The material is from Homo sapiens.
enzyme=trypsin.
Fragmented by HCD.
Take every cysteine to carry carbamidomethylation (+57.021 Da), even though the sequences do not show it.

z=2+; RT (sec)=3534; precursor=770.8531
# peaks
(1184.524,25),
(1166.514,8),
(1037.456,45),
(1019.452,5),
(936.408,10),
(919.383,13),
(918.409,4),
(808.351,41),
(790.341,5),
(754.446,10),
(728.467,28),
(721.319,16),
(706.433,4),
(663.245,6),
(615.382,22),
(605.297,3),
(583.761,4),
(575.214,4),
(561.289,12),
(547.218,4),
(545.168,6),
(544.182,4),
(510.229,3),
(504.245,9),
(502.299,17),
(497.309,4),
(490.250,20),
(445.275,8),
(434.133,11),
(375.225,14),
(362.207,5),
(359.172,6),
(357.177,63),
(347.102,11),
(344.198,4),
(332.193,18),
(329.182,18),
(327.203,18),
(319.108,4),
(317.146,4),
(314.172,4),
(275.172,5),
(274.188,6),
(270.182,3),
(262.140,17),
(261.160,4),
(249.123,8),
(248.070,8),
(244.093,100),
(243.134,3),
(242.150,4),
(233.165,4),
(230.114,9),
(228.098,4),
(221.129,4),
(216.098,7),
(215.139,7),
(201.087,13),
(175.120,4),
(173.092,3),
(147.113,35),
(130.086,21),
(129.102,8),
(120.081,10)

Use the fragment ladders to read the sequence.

Converting the precursor at m/z 770.8531 (2+) to neutral mass gives 1539.692 Da.

y ladder, starting at 19.018 for water plus a proton, read from the C-terminus:
y1 147.113: +128.095 = K
y2 262.140: +115.027 = D
y3 375.225: +113.085 = L/I
y4 490.250: +115.025 = D
y5 561.289: +71.039 = A
y6 721.319: +160.030 = C(+57.02)
y7 808.351: +87.032 = S
y8 936.408: +128.057 = Q
y9 1037.456: +101.048 = T
y10 1184.524: +147.068 = F
Going from the last y ion to the whole peptide (MH+): 356.17 = an open gap

Start at 1.007 (a proton) and follow the b series from the N-terminus:
b2 244.093: +243.086 = a gap, perhaps D + Q, or E + N, or G + W
b3 357.177: +113.084 = L/I
b4 504.245: +147.068 = F
b5 605.297: +101.052 = T

Reading, N- to C-terminus: [gap 243.086]LFTQSCADLDK (unresolved stretches are given as masses). Leu and Ile weigh the same, so both are written L.

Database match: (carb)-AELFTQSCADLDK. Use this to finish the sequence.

243.086 = (carb)-AE (calculated 243.086)
The whole peptide comes to 1539.688 Da, against 1539.692 measured.

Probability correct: 99%
Fragment assignments: 147.113 -> y(1), 262.140 -> y(2), 375.225 -> y(3), 490.250 -> y(4), 561.289 -> y(5), 721.319 -> y(6), 808.351 -> y(7), 936.408 -> y(8), 1037.456 -> y(9), 1184.524 -> y(10), 244.093 -> b(2), 357.177 -> b(3), 504.245 -> b(4), 605.297 -> b(5), 129.102 -> y(1)-H2O, 130.086 -> y(1)-NH3, 790.341 -> y(7)-H2O, 919.383 -> y(8)-NH3, 1019.452 -> y(9)-H2O, 510.229 -> y(9)-H2O++, 1166.514 -> y(10)-H2O, 583.761 -> y(10)-H2O++, 216.098 -> a(2), 329.182 -> a(3), 215.139 -> internal-EL-CO, 221.129 -> internal-FT-CO, 230.114 -> internal-TQ, 233.165 -> internal-LF-CO, 243.134 -> internal-EL, 248.070 -> internal-SC, 249.123 -> internal-FT, 261.160 -> internal-LF, 317.146 -> internal-TQS, 319.108 -> internal-SCA, 344.198 -> internal-LFT-H2O, 347.102 -> internal-CAD, 362.207 -> internal-LFT, 434.133 -> internal-SCAD, 120.081 -> imm F